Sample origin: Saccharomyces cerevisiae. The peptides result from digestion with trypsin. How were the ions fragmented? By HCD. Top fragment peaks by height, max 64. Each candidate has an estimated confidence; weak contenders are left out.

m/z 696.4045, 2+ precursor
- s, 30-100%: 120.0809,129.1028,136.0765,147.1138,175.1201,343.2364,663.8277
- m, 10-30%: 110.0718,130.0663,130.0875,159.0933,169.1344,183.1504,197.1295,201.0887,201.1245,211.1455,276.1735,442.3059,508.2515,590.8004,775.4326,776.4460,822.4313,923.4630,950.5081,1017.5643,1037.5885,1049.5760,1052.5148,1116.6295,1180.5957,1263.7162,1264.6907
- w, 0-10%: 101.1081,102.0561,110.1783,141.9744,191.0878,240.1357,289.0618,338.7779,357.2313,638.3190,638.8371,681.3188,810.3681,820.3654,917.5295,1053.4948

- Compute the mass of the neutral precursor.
  That works out to 1390.794 Da: (m/z − 1.00728) × 2.

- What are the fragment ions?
  147.11 y1 +K
343.24 y3 +PV
442.31 y4 +V
775.43 y7 +FAD
1017.56 y9 +EL
1116.63 y10 +V
1263.72 y11 +F
276.17 b2 +KF
950.51 b8
1049.58 b9 +V
129.10 y1-H2O
130.09 y1-NH3
357.23 b3-H2O
101.11 a1
102.06 imm(E)
120.08 imm(F)

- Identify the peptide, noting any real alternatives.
  KFVELFADVPVK
Match confidence: 99%
Alternative assignments: none in contention